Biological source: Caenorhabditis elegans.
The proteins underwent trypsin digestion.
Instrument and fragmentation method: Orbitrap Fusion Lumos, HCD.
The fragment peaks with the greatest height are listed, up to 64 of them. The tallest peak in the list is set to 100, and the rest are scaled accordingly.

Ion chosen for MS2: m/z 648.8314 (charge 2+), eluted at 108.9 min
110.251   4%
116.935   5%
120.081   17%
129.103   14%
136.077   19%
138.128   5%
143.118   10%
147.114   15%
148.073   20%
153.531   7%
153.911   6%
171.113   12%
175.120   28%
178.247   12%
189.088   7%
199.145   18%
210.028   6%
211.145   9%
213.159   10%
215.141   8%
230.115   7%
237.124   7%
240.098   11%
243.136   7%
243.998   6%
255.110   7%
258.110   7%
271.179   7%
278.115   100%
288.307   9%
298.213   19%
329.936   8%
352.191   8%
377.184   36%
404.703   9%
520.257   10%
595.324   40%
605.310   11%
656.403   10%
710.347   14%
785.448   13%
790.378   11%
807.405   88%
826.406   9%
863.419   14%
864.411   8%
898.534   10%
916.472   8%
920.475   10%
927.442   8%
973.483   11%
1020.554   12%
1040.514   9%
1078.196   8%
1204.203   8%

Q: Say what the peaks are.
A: 175.120 -> y1, 595.324 -> y5, 710.347 -> y6, 807.405 -> y7, 278.115 -> b2, 377.184 -> b3, 271.179 -> y2-NH3, 790.378 -> y7-NH3, 211.145 -> int(IP), 213.159 -> int(VI), 136.077 -> immonium Y

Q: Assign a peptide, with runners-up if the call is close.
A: YNVIPN(+0.98)SGYLR
Probability: 0.99

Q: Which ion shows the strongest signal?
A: At m/z 278.115: b2, corresponding to the first 2 residues (YN), charge 1+.

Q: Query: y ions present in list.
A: y1, y5, y6 and y7.

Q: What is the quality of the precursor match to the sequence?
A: The mass error is -2.1 ppm, as the calculated m/z is 648.8328.

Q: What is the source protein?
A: Signal peptidase complex subunit 3 (spcs-3, P34525), residues 148 to 158.